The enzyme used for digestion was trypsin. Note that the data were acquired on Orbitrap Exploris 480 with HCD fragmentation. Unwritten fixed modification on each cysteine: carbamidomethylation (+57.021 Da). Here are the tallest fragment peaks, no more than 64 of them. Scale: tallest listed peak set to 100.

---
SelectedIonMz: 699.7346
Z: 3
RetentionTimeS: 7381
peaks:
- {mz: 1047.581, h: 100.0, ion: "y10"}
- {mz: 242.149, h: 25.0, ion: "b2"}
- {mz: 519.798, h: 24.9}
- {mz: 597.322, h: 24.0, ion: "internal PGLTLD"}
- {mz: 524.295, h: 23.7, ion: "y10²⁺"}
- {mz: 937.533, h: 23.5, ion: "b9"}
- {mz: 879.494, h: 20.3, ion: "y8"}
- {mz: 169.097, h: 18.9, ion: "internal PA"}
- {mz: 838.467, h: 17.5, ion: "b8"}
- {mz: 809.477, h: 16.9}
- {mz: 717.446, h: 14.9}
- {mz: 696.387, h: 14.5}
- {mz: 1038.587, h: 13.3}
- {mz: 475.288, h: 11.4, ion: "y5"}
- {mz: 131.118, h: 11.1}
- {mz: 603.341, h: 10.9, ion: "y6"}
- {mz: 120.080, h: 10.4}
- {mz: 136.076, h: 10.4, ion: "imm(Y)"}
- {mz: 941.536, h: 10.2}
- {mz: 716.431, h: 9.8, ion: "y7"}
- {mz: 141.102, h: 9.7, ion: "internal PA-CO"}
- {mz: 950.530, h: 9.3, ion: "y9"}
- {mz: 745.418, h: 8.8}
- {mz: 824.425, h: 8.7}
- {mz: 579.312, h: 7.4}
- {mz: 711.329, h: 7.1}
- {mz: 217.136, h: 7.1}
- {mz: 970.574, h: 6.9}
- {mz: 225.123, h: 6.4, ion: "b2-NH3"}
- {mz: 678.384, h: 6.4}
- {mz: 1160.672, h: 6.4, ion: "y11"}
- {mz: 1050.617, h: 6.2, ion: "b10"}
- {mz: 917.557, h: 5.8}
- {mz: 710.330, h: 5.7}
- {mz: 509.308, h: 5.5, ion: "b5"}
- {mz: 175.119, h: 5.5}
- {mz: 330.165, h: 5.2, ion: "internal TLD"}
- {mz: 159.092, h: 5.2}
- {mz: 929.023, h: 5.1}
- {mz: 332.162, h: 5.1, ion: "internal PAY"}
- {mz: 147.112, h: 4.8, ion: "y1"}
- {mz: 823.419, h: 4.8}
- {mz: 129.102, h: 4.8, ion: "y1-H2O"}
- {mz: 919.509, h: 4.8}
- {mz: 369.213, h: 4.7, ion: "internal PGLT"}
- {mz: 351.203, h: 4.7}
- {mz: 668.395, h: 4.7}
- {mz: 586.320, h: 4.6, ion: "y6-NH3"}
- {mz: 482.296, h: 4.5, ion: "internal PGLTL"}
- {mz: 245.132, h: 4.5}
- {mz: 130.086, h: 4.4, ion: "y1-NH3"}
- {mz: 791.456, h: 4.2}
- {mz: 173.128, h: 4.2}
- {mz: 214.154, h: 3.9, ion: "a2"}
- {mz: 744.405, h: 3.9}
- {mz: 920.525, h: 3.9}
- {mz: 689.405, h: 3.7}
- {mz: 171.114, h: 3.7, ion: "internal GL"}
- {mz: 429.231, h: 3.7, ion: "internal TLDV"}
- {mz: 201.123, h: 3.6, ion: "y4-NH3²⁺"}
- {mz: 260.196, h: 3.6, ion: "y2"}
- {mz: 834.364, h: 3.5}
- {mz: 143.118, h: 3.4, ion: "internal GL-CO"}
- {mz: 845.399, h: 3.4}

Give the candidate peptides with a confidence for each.
#1 LQPGLTLDVIPAYLQGTGLK	99%